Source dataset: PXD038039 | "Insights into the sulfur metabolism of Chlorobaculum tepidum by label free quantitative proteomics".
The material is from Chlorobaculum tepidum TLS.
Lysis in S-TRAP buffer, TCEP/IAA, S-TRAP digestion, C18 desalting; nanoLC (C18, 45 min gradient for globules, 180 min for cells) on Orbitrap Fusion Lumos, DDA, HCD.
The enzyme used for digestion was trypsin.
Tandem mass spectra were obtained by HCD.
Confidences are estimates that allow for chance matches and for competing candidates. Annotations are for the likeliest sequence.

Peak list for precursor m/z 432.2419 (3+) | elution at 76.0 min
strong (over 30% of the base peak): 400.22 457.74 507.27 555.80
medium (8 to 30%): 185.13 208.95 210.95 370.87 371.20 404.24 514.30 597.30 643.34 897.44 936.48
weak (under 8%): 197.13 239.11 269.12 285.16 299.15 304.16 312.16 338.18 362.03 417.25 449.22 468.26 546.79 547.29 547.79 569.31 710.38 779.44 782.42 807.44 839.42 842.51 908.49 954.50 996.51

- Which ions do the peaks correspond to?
  304.16 y2
417.25 y3
514.30 y4
643.34 y5
400.22 y6++
457.74 y7++
507.27 y8++
555.80 y9++
370.87 y9+++
185.13 b2
782.42 y6-NH3
897.44 y7-NH3
449.22 y7-NH3++
996.51 y8-NH3
546.79 y9-H2O++
547.29 y9-NH3++
197.13 internal-PV
312.16 internal-PVD
371.20 internal-VDR
468.26 internal-PVDR
597.30 internal-PVDRE
547.79 y9-NH3++ iso1

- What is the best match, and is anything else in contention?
  ALPVDREPLER
How sure: 0.99